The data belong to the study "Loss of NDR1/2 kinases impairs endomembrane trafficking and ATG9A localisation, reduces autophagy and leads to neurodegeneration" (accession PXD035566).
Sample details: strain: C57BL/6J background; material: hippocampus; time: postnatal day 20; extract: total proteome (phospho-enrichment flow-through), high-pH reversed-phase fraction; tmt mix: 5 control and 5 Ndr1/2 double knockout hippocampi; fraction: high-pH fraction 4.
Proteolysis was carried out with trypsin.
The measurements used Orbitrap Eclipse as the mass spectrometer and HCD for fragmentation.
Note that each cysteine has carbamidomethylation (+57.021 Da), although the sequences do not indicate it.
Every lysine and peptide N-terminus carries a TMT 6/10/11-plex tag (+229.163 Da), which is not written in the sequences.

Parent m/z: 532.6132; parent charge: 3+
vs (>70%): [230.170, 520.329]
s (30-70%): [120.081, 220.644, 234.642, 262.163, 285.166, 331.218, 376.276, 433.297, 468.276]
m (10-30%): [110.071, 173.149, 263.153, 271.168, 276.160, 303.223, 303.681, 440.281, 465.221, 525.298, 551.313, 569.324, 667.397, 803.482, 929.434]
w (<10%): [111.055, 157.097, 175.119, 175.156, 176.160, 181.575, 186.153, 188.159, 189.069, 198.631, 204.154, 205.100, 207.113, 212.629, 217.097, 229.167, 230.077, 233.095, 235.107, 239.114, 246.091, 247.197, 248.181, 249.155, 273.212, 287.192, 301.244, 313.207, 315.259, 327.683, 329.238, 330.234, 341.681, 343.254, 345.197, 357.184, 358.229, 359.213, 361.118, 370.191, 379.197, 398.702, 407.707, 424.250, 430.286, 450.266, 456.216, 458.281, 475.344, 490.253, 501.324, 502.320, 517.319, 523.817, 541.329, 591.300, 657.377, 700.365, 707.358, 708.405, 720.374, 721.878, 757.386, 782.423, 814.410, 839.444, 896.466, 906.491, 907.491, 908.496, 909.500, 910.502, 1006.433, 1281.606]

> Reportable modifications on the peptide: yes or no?
No, nothing to report.

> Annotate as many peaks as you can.
376.276 y1 +K | 433.297 y2 +G | 520.329 y3 +S | 667.397 y4 +F | 782.423 y5 +D | 839.444 y6 +G | 896.466 y7 +G | 331.218 b1 +T | 468.276 b2 +H | 234.642 b2^2 | 569.324 b3 +T | 285.166 b3^2 | 700.365 b4 +M | 757.386 b5 +G | 379.197 b5^2 | 814.410 b6 +G | 407.707 b6^2 | 929.434 b7 +D | 465.221 b7^2 | 502.320 y3-H2O | 450.266 b2-H2O | 551.313 b3-H2O | 276.160 b3-H2O^2 | 341.681 b4-H2O^2 | 370.191 b5-H2O^2 | 398.702 b6-H2O^2 | 456.216 b7-H2O^2 | 303.223 a1 | 440.281 a2 | 541.329 a3 | 189.069 internal MG | 205.100 internal TM-CO | 207.113 internal FS-CO | 217.097 internal FS-H2O | 230.077 internal GGD | 233.095 internal TM | 235.107 internal FS | 239.114 internal HT | 246.091 internal MGG | 361.118 internal MGGD | 110.071 imm H | 120.081 imm F | 230.170 tag ion

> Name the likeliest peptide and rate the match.
1. THTMGGDFSGK | almost certain, 99%

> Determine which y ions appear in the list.
y1, y2, y3, y4, y5, y6 and y7.